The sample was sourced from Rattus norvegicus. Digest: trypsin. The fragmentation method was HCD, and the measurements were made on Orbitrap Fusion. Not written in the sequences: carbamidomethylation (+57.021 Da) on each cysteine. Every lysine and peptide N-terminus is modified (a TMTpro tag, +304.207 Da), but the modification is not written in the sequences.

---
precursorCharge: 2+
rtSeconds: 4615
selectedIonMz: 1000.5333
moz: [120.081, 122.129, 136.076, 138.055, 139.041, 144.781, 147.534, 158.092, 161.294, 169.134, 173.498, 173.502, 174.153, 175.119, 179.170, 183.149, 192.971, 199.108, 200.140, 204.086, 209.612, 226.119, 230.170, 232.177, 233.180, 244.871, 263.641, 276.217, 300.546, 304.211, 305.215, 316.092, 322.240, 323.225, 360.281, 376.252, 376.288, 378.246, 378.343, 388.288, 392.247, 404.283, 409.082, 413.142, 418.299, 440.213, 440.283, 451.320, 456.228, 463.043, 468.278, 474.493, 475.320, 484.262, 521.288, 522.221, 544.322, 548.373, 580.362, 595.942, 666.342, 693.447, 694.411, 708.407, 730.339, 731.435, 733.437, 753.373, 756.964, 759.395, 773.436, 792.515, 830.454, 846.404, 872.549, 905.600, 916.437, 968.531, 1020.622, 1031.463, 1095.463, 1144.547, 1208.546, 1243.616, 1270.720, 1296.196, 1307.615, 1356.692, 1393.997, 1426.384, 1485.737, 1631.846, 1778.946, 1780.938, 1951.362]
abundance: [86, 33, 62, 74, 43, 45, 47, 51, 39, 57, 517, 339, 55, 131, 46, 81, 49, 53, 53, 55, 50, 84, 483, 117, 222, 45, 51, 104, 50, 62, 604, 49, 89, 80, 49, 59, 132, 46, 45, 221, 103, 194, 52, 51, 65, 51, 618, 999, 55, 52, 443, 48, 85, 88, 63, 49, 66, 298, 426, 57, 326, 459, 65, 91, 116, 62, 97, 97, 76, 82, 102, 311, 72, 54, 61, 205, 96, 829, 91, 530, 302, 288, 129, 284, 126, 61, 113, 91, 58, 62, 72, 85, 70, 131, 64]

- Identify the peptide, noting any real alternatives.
  YM(+15.99)DSYDIVLEK
Reliability: 99%

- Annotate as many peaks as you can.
  136.076 (immonium Y); 305.215 (intact tag); 440.283 (a1); 451.320 (y1); 468.278 (b1); 580.362 (y2); 666.342 (b3-CH4SO); 693.447 (y3); 730.339 (b3); 753.373 (b4-CH4SO); 792.515 (y4); 905.600 (y5); 916.437 (b5-CH4SO); 968.531 (parent-CH4SO++); 1020.622 (y6); 1031.463 (b6-CH4SO); 1095.463 (b6); 1144.547 (b7-CH4SO); 1208.546 (b7); 1243.616 (b8-CH4SO); 1270.720 (y8); 1307.615 (b8); 1356.692 (b9-CH4SO); 1485.737 (b10-CH4SO)

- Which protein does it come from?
  7-methylguanosine phosphate-specific 5'-nucleotidase (Nt5c3b, Q6AYP7), residues 264 to 274.

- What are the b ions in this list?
  b1, b3, b6, b7 and b8.